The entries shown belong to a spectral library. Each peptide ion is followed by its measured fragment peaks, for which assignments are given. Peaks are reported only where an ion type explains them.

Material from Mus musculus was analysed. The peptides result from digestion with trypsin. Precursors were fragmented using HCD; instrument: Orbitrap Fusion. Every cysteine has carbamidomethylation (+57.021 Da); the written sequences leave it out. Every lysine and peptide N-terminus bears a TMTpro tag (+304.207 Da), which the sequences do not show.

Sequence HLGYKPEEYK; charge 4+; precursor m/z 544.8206
102.0552; 221 (imm E),
110.0715; 210 (imm H),
136.0760; 610 (imm Y),
199.1081; 239 (int PE-CO),
221.6409; 354 (b1++),
227.1033; 311 (int PE),
305.2156; 788 (whole tag),
306.6938; 910 (b3++),
356.1465; 148 (int PEE),
388.2260; 194 (b4++),
403.2541; 394 (b5+++),
414.2798; 271 (a1+),
442.2754; 999 (b1+),
451.3215; 703 (y1+),
485.2658; 147 (y5++),
604.3784; 652 (b5++),
612.3801; 403 (b3+),
614.3859; 638 (y2+),
653.3914; 213 (int GYK),
701.4152; 114 (y6++),
743.4281; 333 (y3+),
775.4459; 198 (b4+),
811.4581; 172 (y8++),
872.4734; 296 (y4+),
969.5229; 562 (y5+)
Confidence: very strong, 99%

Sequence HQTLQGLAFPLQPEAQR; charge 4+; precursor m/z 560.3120
101.0712; 165 (imm Q),
102.0552; 114 (imm E),
110.0717; 155 (imm H),
120.0812; 496 (imm F),
175.1195; 215 (y1+),
183.1492; 128 (int PL-CO),
211.1449; 61 (int PL),
226.1194; 53 (int QP),
286.1503; 73 (y2-NH3+),
300.6597; 176 (y5++),
305.2155; 112 (whole tag),
339.2031; 117 (int PLQ),
374.2165; 183 (y3+),
456.7639; 69 (b5++),
485.2781; 260 (b6++),
503.2601; 144 (y4+),
541.8201; 377 (b7++),
577.3384; 982 (b8++),
600.3122; 999 (y5+),
642.3586; 65 (b9-NH3++),
650.8726; 576 (b9++),
711.3413; 111 (y6-NH3+),
728.3737; 112 (y6+),
841.4507; 69 (y7+)
Confidence: very strong, 99%